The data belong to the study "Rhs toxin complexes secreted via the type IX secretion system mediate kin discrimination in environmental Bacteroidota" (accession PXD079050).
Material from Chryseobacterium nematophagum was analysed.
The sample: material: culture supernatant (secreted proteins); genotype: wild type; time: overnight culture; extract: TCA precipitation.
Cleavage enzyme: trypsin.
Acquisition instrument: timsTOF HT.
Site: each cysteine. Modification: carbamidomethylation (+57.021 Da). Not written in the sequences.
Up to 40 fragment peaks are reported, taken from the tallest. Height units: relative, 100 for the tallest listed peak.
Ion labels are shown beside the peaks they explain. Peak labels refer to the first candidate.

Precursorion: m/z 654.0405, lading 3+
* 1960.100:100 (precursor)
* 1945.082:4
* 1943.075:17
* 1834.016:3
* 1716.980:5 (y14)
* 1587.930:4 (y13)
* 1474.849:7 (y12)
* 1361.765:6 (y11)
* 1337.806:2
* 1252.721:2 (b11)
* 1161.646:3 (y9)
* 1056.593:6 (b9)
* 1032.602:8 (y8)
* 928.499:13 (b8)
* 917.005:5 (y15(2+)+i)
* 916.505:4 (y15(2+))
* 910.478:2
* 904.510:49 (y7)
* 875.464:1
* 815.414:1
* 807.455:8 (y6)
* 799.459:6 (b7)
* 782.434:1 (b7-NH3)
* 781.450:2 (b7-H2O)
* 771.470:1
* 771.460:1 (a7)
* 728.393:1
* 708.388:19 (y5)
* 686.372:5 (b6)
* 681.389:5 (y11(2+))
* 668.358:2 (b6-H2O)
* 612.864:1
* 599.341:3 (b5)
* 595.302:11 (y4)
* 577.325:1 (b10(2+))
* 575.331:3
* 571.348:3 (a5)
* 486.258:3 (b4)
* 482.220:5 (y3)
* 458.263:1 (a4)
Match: KDEILSLEKPVIIFCR - 99%
Modified residues: only the fixed ones
Monoisotopic mass: 1959.0863 Da
Observed mass: 1959.100 Da